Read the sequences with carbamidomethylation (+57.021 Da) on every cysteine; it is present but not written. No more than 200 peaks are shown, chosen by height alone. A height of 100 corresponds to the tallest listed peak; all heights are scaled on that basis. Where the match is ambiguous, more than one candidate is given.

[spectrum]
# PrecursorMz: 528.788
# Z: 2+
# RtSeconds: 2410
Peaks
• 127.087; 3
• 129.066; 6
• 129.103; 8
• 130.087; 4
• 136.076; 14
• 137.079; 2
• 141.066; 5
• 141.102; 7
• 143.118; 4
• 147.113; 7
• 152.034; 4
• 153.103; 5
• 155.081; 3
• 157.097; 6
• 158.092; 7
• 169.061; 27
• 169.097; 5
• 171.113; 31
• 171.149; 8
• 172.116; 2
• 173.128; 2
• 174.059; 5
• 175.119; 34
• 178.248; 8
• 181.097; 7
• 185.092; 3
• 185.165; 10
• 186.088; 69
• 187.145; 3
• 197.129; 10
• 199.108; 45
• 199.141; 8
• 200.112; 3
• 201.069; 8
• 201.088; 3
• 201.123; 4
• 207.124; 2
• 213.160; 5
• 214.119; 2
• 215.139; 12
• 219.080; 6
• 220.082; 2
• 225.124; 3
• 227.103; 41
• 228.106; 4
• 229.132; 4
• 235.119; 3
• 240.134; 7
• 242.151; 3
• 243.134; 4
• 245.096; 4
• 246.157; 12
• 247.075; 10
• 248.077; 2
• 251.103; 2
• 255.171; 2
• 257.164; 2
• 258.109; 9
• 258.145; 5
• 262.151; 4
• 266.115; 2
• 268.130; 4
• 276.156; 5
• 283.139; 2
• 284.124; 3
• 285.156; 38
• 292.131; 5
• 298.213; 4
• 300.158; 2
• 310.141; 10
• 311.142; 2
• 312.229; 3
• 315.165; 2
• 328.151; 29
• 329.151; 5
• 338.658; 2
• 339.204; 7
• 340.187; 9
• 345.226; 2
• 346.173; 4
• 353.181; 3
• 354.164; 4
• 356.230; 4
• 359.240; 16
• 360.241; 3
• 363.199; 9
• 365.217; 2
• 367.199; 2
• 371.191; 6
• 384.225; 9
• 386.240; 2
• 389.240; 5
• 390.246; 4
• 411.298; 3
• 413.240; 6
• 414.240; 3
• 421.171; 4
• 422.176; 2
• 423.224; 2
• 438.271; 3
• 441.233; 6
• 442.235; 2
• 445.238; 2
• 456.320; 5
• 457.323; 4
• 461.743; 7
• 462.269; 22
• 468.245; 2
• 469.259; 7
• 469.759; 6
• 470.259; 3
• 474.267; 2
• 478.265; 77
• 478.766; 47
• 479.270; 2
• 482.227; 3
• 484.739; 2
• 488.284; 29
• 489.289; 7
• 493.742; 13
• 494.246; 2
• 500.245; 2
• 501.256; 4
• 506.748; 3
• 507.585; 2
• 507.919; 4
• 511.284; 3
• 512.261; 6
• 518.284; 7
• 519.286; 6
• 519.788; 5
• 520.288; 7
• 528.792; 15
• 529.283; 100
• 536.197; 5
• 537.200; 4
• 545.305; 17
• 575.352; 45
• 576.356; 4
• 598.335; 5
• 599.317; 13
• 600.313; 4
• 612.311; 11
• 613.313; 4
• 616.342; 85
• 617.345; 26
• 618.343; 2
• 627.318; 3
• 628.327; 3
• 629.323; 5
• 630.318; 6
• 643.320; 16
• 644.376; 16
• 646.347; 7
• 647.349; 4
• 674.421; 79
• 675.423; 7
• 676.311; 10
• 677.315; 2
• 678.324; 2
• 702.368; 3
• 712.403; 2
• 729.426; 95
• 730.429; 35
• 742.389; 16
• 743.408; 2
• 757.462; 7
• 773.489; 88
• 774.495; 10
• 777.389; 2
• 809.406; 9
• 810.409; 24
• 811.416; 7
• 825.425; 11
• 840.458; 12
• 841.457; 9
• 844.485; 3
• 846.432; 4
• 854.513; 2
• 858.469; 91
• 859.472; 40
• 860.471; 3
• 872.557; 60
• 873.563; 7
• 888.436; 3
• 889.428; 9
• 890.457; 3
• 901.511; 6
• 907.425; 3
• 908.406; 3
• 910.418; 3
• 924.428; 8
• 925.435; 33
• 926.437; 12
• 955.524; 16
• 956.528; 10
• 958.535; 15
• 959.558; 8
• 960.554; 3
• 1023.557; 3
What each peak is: 175.119 is y1 +R, 246.157 is y2 +A, 359.240 is y3 +L, 488.284 is y4 +E, 616.342 is y5 +Q, 729.426 is y6 +I, 365.217 is y6++, 858.469 is y7 +E, 955.524 is y8 +P, 478.265 is y8++, 199.108 is b2 +TP, 328.151 is b3 +E, 441.233 is b4 +I, 158.092 is y1-NH3, 229.132 is y2-NH3, 598.335 is y5-H2O, 599.317 is y5-NH3, 712.403 is y6-NH3, 840.458 is y7-H2O, 469.259 is y8-H2O++, 181.097 is b2-H2O, 310.141 is b3-H2O, 423.224 is b4-H2O, 171.113 is a2, 300.158 is a3, 413.240 is a4, 528.792 is precursor++, 340.187 is int PEI, 353.181 is int EIQ-H2O, 371.191 is int EIQ, 468.245 is int PEIQ, 172.116 is a2 iso1, 200.112 is b2 iso1, 311.142 is b3-H2O iso1, 329.151 is b3 iso1, 360.241 is y3 iso1, 414.240 is a4 iso1, 442.235 is b4 iso1, 469.759 is y8-H2O++ iso1, 470.259 is y8-H2O++ iso2, 478.766 is y8++ iso1, 479.270 is y8++ iso2, 489.289 is y4 iso1, 617.345 is y5 iso1, 618.343 is y5 iso2, 730.429 is y6 iso1, 841.457 is y7-H2O iso1, 859.472 is y7 iso1, 860.471 is y7 iso2, 956.528 is y8 iso1
Candidate: TPEIQELAR
Assignment confidence: 99%
Formula: C45H77N13O16
Calculated monoisotopic mass: 1055.5611 Da
Explained intensity: 40%
Neutral mass: 1055.561 Da
Residues whose order the peaks leave open: none
Further peaks fit a co-eluting peptide: VGGSLVAEAVR (2+, m/z 529.31): 157.097 is b2, 214.119 is b3, 345.226 is y3, 474.267 is y4, 545.305 is y5, 644.376 is y6, 757.462 is y7, 844.485 is y8, 901.511 is y9, 958.535 is y10

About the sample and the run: Species sampled: Moorella thermoacetica ATCC 39073. Conditions of this sample: strain: ATCC 39073. Proteolysis: trypsin. Measured on Orbitrap Fusion Lumos (HCD).